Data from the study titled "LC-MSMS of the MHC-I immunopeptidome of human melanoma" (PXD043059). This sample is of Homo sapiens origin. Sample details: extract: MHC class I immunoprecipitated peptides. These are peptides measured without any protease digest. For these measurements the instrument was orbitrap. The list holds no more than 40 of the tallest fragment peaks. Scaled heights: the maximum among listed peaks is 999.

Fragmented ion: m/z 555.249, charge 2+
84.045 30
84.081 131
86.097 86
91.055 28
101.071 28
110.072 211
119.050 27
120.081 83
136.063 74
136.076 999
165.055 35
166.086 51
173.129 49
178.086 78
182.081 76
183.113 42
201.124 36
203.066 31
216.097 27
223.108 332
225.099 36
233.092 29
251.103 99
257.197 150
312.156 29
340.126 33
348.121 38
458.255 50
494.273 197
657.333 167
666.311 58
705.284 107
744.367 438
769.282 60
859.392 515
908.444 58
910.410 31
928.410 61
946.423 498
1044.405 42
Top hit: YSDSYGRVY
Conf.: 99%
Also possible: -
Modifications: none
Chemical formula: C50H68N12O17
Calculated monoisotopic mass: 1108.4825 Da
Intensity explained: 68%
Bond coverage: 6 of 8
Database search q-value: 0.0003
Order taken from the database: G6-V8
Assignments:
y1: 182.08
y4: 494.27
y5: 657.33
y6: 744.37
y7: 859.39
y8: 946.42
b2: 251.10
b8: 928.41
b2-H2O: 233.09
b3-H2O: 348.12
b8-H2O: 910.41
a2: 223.11
int. SD: 203.07
imm(Y): 136.08